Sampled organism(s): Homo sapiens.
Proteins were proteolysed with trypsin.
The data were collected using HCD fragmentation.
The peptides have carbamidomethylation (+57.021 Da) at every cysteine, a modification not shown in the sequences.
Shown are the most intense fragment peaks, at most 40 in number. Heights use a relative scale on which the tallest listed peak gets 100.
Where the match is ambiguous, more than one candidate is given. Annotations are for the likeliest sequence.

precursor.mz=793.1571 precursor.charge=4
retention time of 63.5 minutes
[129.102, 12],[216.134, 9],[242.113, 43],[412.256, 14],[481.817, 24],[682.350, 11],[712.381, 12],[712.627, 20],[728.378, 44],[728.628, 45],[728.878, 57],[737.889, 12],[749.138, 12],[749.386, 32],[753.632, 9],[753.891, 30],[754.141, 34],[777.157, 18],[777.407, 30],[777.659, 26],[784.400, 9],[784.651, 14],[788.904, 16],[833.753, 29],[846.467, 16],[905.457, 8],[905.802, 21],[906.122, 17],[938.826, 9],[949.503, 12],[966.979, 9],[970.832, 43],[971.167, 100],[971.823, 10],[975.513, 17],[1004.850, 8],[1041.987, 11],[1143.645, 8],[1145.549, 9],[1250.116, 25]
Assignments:
m/z 971.167: y25^3+ iso1
m/z 728.878: y25^4+ iso2
m/z 728.628: y25^4+ iso1
m/z 728.378: y25^4+
m/z 242.113: b3-H2O
m/z 970.832: y25^3+
m/z 777.407: parent-CH4SO^4+ iso1
m/z 833.753: y21^3+
m/z 777.659: parent-CH4SO^4+ iso2
m/z 1250.116: y21^2+
m/z 777.157: parent-CH4SO^4+
m/z 975.513: y8
m/z 788.904: parent-NH3^4+
m/z 846.467: y7
m/z 412.256: int. PVSK
m/z 682.350: y11^2+
m/z 905.457: y23^3+
Ranked matches:
1) GTTPVSKPLEDIEARPDM[Oxidation]QLESDLKLDR (prob. 0.60)
Observed mass: 3168.599 Da